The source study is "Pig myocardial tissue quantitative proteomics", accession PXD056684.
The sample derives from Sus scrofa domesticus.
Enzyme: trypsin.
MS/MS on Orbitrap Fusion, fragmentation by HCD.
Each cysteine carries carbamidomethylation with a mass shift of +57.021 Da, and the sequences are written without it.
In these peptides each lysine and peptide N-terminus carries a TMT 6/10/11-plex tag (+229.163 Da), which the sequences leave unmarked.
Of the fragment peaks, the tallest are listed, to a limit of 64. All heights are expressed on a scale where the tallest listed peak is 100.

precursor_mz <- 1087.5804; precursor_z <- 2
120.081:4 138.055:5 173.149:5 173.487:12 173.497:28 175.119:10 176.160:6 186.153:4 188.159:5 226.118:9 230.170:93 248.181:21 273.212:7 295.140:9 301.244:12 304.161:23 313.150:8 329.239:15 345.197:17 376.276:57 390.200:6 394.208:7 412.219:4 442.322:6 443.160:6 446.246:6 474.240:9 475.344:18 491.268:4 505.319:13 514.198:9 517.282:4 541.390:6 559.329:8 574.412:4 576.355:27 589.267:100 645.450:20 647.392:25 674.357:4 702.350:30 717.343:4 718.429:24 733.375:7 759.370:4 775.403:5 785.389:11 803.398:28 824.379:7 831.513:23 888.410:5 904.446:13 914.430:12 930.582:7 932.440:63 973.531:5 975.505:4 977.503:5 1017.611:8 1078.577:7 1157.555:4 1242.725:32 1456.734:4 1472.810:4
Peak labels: 376.276 = y1 +K, 505.319 = y2 +E, 576.355 = y3 +A, 647.392 = y4 +A, 718.429 = y5 +A, 831.513 = y6 +L, 930.582 = y7 +V, 1017.611 = y8 +S, 1242.725 = y10 +PQ, 1472.810 = y12 +TE, 345.197 = b1 +D, 474.240 = b2 +E, 589.267 = b3 +D, 702.350 = b4 +I, 803.398 = b5 +T, 932.440 = b6 +E, 1157.555 = b8 +PQ, 1456.734 = b11 +SVL, 559.329 = y3-NH3, 785.389 = b5-H2O, 914.430 = b6-H2O, 446.246 = a2, 674.357 = a4, 775.403 = a5, 904.446 = a6, 1078.577 = precursor-H2O^2, 226.118 = int(PQ), 295.140 = int(PQS-H2O), 313.150 = int(PQS), 412.219 = int(PQSV), 230.170 = cleaved tag
Best match: DEDITEPQSVLAAAEK
Certainty: 99%
Elemental formula: C88[13C]8H158N20[15N]2O34; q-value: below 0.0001; Measured neutral mass: 2173.146 Da; Order not fixed by the main ion series: P7-Q8